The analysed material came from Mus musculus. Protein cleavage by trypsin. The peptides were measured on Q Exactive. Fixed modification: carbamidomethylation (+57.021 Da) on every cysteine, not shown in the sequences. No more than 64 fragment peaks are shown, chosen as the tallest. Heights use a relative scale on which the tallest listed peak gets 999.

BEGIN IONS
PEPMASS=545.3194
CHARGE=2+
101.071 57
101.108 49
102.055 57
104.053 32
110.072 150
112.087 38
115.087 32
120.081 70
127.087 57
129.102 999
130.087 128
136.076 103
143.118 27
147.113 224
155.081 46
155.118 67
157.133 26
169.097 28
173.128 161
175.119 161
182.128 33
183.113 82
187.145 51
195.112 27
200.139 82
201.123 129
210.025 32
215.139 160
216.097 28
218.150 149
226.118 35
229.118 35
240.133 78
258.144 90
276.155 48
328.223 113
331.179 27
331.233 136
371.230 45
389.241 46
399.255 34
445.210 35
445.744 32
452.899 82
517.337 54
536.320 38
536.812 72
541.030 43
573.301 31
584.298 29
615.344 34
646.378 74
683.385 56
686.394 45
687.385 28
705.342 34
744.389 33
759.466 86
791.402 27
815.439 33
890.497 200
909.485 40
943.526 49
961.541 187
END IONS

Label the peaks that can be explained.
147.113 y1 +K, 276.155 y2 +E, 389.241 y3 +L, 517.337 y4 +K, 646.378 y5 +E, 759.466 y6 +I, 890.497 y7 +M, 961.541 y8 +A, 200.139 b2 +KA, 331.179 b3 +M, 573.301 b5 +IE, 943.526 b8 +KLE, 129.102 y1-H2O, 130.087 y1-NH3, 258.144 y2-H2O, 371.230 y3-H2O, 182.128 b2-H2O, 183.113 b2-NH3, 683.385 b6-H2O, 101.108 a1, 536.320 precursor-H2O^2, 536.812 precursor-NH3^2, 445.210 internal-AMIE, 102.055 imm(E), 104.053 imm(M)

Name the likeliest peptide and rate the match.
KAMIEKLEK
P(correct): 99%

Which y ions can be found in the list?
y1, y2, y3, y4, y5, y6, y7 and y8.

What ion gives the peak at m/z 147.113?
mz=147.113; ion=y1; description=the last residue (K), charge 1+

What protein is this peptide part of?
Smoothelin (Smtn, Q921U8), residues 771 to 779.